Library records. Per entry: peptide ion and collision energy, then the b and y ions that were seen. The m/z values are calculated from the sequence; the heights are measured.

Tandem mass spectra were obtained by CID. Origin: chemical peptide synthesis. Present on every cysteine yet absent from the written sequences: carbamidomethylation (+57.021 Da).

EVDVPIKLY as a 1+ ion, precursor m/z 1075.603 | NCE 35
946.561 3.00 y_8+
894.529 100.00 b_8+
847.492 10.00 y_7+
781.445 5.00 b_7+
732.465 49.00 y_6+
653.350 8.00 b_6+
633.397 99.02 y_5+
540.266 4.00 b_5+
536.344 2.00 y_4+
443.214 4.00 b_4+
423.260 20.00 y_3+
344.145 1.00 b_3+

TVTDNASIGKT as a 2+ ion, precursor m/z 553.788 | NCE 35
987.511 6.00 b_10+
906.453 100.00 y_9+
859.416 7.00 b_9+
805.405 9.00 y_8+
802.394 10.00 b_8+
690.378 5.00 y_7+
689.310 4.00 b_7+
602.278 9.00 b_6+
576.335 4.00 y_6+
531.241 14.00 b_5+
505.298 13.00 y_5+
503.264 11.00 y_10++
494.259 43.99 b_10++
453.730 13.00 y_9++
418.266 9.00 y_4+
417.198 3.00 b_4+
403.206 1.00 y_8++
305.182 18.99 y_3+
302.171 4.00 b_3+
248.160 4.00 y_2+
201.123 21.00 b_2+

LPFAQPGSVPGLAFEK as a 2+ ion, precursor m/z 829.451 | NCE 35
1511.789 1.00 b_15+
1447.758 2.00 y_14+
1382.747 1.00 b_14+
1300.690 5.00 y_13+
1235.678 2.00 b_13+
1229.652 4.00 y_12+
1164.641 2.00 b_12+
1101.594 100.00 y_11+
1004.541 5.00 y_10+
947.520 3.00 y_9+
897.483 11.00 b_9+
860.488 4.00 y_8+
798.414 4.00 b_8+
772.909 16.00 y_15++
761.419 37.99 y_7+
724.383 1.00 y_14++
711.382 1.00 b_7+
664.366 2.00 y_6+
654.361 2.00 b_6+
615.330 3.00 y_12++
607.345 1.00 y_5+
557.308 34.01 b_5+
551.301 1.00 y_11++
494.261 4.00 y_4+
429.250 6.00 b_4+
423.224 3.00 y_3+
358.213 4.00 b_3+

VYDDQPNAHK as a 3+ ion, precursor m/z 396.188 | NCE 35
566.305 8.00 y_5+
544.244 60.99 y_9++
520.725 2.00 b_9++
493.193 5.00 b_4+
469.252 1.00 y_4+
462.712 100.00 y_8++
405.199 5.00 y_7++
378.166 7.00 b_3+
355.209 1.00 y_3+
347.685 10.00 y_6++
284.172 4.00 y_2+
263.139 14.00 b_2+
235.130 31.01 y_4++
147.113 2.00 y_1+

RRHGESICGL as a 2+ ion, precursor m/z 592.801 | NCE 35
1053.501 4.00 b_9+
1028.494 9.00 y_9+
872.393 66.99 y_8+
836.449 6.00 b_7+
735.334 8.00 y_7+
723.365 2.00 b_6+
678.313 2.00 y_6+
636.332 23.00 b_5+
549.270 15.00 y_5+
527.254 100.00 b_9++
514.751 7.00 y_9++
507.290 13.00 b_4+
498.743 26.00 b_8++
462.238 11.00 y_4+
450.268 7.00 b_3+
436.700 12.00 y_8++
418.728 26.00 b_7++
362.186 18.01 b_6++
349.154 47.00 y_3+
318.670 37.99 b_5++
313.210 24.00 b_2+
189.123 3.00 y_2+

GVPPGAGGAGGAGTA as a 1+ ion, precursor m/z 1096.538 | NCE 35
1007.490 10.00 b_14+
940.448 2.00 y_13+
906.443 3.00 b_13+
849.421 9.00 b_12+
843.396 100.00 y_12+
778.384 3.00 b_11+
721.363 3.00 b_10+
689.321 2.00 y_10+
664.341 4.00 b_9+
618.284 4.00 y_9+
536.283 2.00 b_7+

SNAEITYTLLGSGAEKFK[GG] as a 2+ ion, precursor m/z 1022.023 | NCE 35
1782.891 22.00 b_17+
1641.885 6.00 y_14+
1635.822 8.00 b_16+
1528.801 29.00 y_13+
1507.728 7.00 b_15+
1427.753 18.99 y_12+
1378.685 3.00 b_14+
1264.690 37.01 y_11+
1250.626 5.00 b_12+
1163.642 23.00 y_10+
1106.573 17.00 b_10+
1050.558 47.00 y_9+
993.489 16.00 b_9+
978.507 6.00 y_17++
937.474 100.00 y_8+
921.486 9.00 y_16++
891.949 3.00 b_17++
885.967 5.00 y_15++
880.452 31.01 y_7+
821.446 4.00 y_14++
818.415 2.00 b_16++
793.420 27.00 y_6+
779.357 6.00 b_7+
764.904 1.00 y_13++
736.399 9.00 y_5+
714.380 1.00 y_12++
665.362 9.00 y_4+
632.848 1.00 y_11++
616.294 3.00 b_6+
582.325 2.00 y_10++
536.319 16.00 y_3+
525.783 1.00 y_9++
515.246 4.00 b_5+
408.224 17.00 y_2+
402.162 5.00 b_4+

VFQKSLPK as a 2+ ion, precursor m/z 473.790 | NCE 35
847.504 10.00 y_7+
800.466 6.00 b_7+
703.414 24.00 b_6+
700.435 91.99 y_6+
590.330 4.00 b_5+
572.377 41.99 y_5+
503.298 4.00 b_4+
444.282 25.00 y_4+
424.255 100.00 y_7++
400.737 3.00 b_7++
375.203 10.00 b_3+
357.250 7.00 y_3+
350.721 8.00 y_6++
247.144 23.00 b_2+
244.166 32.01 y_2+
147.113 5.00 y_1+

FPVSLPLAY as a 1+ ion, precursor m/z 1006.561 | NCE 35
859.492 5.00 y_8+
825.487 98.00 b_8+
762.440 2.00 y_7+
754.450 25.00 b_7+
663.371 8.00 y_6+
641.366 4.00 b_6+
576.339 14.00 y_5+
544.313 77.98 b_5+
463.255 100.00 y_4+
431.229 5.00 b_4+
344.197 5.00 b_3+

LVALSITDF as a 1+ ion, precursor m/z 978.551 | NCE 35
813.472 100.00 b_8+
766.398 29.00 y_7+
698.445 24.00 b_7+
695.361 22.00 y_6+
597.397 41.99 b_6+
582.277 17.00 y_5+
495.245 3.00 y_4+
484.313 21.00 b_5+
397.281 13.00 b_4+
382.161 7.00 y_3+
284.197 3.00 b_3+

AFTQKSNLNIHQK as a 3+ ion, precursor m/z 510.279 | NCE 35
777.389 2.00 b_7+
729.397 3.00 y_12++
691.862 4.00 b_12++
655.862 100.00 y_11++
639.357 9.00 y_5+
627.833 5.00 b_11++
605.339 11.00 y_10++
559.304 1.00 b_10++
541.309 7.00 y_9++
525.314 5.00 y_4+
477.262 5.00 y_8++
445.740 1.00 b_8++
412.230 6.00 y_3+
376.724 3.00 y_6++
320.160 3.00 b_3+
275.171 3.00 y_2+
219.113 7.00 b_2+

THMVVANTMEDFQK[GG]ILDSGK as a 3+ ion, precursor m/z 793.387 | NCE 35
1524.736 2.00 y_12+
1504.656 3.00 b_13+
1393.696 6.00 y_11+
1376.597 2.00 b_12+
1264.653 7.00 y_10+
1229.529 8.00 b_11+
1149.626 3.00 y_9+
1139.054 2.00 y_19++
1116.525 10.00 b_19++
1114.502 11.00 b_10+
1088.014 6.00 b_18++
1070.524 100.00 y_18++
1044.498 17.00 b_17++
1005.004 36.01 y_17++
1002.558 12.00 y_8+
986.985 7.00 b_16++
985.459 11.00 b_9+
955.470 31.01 y_16++
930.443 12.00 b_15++
905.936 29.00 y_15++
874.499 22.00 y_7+
873.901 5.00 b_14++
870.417 22.00 y_14++
854.419 8.00 b_8+
813.396 9.00 y_13++
762.872 16.00 y_12++
753.371 21.00 b_7+
752.832 17.00 b_13++
697.352 16.00 y_11++
688.802 14.00 b_12++
639.328 10.00 b_6+
632.361 20.00 y_6+
615.268 5.00 b_11++
575.317 9.00 y_9++
568.291 13.00 b_5+
557.755 4.00 b_10++
519.277 20.00 y_5+
501.783 4.00 y_8++
493.233 4.00 b_9++
469.223 15.00 b_4+
437.753 3.00 y_7++
427.713 3.00 b_8++
406.193 15.00 y_4+
377.189 1.00 b_7++
370.154 15.00 b_3+
316.684 1.00 y_6++
291.166 8.00 y_3+
260.142 3.00 y_5++
239.114 8.00 b_2+
235.115 1.00 b_4++

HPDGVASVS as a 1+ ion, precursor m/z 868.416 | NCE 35
763.373 100.00 b_8+
731.357 83.50 y_8+
664.305 19.78 b_7+
634.304 30.76 y_7+
577.273 9.89 b_6+
519.277 4.39 y_6+
506.236 9.89 b_5+
462.256 1.10 y_5+
350.146 6.59 b_3+